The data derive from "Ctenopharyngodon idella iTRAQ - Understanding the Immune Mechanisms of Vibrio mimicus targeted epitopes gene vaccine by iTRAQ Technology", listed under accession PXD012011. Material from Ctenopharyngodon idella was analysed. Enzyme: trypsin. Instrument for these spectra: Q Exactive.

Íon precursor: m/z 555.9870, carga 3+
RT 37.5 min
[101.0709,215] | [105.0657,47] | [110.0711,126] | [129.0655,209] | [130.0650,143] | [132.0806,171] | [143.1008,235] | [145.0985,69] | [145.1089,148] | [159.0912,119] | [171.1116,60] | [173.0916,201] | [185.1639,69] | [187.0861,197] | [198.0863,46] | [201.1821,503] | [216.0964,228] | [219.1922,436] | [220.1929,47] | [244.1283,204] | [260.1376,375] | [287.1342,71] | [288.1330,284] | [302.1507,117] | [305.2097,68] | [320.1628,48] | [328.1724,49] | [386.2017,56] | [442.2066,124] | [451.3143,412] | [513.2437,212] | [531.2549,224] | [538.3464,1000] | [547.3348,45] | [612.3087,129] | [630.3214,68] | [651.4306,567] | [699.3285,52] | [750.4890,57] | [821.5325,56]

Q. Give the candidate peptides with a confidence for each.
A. TWTAAVSQAVISK(itraq8)
Probability: 99%

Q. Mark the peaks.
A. Imm-Q 101.07 | Imm-W 159.09 | internal-AV 171.11 | internal-TA 173.09 | internal-SQ-H2O 198.09 | internal-SQ 216.10 | internal-TAA 244.13 | a2+ 260.14 | internal-SQA 287.13 | b2+ 288.13 | cleaved tag 305.21 | internal-AVSQ 386.20 | b4-H2O+ 442.21 | y1+ 451.31 | b5-H2O+ 513.24 | b5+ 531.25 | y2+ 538.35 | b6-H2O+ 612.31 | b6+ 630.32 | y3+ 651.43 | y4+ 750.49 | y5+ 821.53